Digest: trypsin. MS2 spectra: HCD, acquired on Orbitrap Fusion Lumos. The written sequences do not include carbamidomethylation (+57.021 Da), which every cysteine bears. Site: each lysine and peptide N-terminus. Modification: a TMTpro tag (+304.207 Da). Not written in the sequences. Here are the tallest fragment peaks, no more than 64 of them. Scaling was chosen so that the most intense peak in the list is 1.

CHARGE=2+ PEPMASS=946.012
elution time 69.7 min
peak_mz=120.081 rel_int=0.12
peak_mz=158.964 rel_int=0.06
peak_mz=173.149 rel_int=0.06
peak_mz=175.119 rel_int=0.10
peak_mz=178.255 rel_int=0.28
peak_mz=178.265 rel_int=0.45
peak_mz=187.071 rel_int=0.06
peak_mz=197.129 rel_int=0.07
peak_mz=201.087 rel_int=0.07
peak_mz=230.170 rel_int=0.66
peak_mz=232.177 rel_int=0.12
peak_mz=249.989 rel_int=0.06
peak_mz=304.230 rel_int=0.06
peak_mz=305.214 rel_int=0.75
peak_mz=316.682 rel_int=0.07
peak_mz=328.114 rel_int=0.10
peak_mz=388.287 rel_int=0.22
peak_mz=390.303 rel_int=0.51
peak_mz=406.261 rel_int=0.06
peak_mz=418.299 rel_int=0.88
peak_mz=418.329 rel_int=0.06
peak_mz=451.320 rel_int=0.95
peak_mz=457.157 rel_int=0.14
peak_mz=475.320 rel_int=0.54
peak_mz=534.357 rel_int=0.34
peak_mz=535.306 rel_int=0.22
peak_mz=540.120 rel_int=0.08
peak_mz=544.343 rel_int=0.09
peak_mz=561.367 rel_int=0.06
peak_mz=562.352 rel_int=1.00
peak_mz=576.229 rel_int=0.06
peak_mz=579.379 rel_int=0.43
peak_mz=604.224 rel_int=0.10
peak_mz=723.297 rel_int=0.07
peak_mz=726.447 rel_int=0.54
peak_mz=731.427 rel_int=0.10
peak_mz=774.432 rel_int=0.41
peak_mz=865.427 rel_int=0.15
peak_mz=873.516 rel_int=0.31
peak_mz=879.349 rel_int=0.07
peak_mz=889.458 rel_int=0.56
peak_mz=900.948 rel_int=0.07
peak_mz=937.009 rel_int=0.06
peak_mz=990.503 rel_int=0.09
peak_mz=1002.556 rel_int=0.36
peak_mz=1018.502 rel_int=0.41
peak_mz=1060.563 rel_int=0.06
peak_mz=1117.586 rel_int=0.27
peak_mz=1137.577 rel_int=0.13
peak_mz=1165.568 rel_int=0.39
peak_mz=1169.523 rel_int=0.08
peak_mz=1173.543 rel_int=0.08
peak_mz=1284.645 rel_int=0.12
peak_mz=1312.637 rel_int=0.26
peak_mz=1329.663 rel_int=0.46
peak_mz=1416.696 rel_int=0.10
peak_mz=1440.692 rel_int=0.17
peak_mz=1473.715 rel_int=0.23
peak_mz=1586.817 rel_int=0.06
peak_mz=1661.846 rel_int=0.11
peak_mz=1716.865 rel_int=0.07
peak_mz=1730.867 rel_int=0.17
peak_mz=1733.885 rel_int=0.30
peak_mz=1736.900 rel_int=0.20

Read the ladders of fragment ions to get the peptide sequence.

The precursor's neutral mass is 1890.009 Da, given m/z 946.012 and charge 2+.

y series, C-terminal end first, starting from the mass of water plus a proton (19.018):
y1 451.320: +432.302 = K(+304.21)
y2 579.379: +128.059 = Q
y3 726.447: +147.068 = F
y4 873.516: +147.069 = F
y5 1002.556: +129.040 = E
y6 1117.586: +115.030 = D
y8 1329.663: +212.077 = possibly D + P
y9 1416.696: +87.033 = S
y10 1473.715: +57.019 = G
Subtract the last y ion from the whole peptide (MH+): 417.30 = L/I with the terminal +304.21

With a proton (1.007) as the starting point, the b ladder from the N-terminus reads:
b1 418.299: +417.292 = L/I with the terminal +304.21
b2 475.320: +57.021 = G
b3 562.352: +87.032 = S
b5 774.432: +212.080 = possibly D + P
b6 889.458: +115.026 = D
b7 1018.502: +129.044 = E
b8 1165.568: +147.066 = F
b9 1312.637: +147.069 = F
b10 1440.692: +128.055 = Q
From the final b ion to the full peptide (MH+, water subtracted): 432.31 = K(+304.21)

Together the steps give LGS(212.080 Da)DEFFQK, with each open stretch written as its mass. L = Leu or Ile.

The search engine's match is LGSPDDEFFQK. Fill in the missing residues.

Gap 212.080 -> PD (212.080)
The peptide's calculated mass is 1890.002 Da.

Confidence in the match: very strong, 99%
What each peak is: 120.081 imm. F, 305.214 intact tag, 328.114 internal-PDD, 390.303 a1, 418.299 b1, 451.320 y1, 457.157 internal-PDDE, 475.320 b2, 534.357 a3, 544.343 b3-H2O, 561.367 y2-H2O, 562.352 b3, 579.379 y2, 604.224 internal-PDDEF, 726.447 y3, 774.432 b5, 873.516 y4, 889.458 b6, 937.009 prec-H2O++, 990.503 a7, 1002.556 y5, 1018.502 b7, 1117.586 y6, 1137.577 a8, 1165.568 b8, 1284.645 a9, 1312.637 b9, 1329.663 y8, 1416.696 y9, 1440.692 b10, 1473.715 y10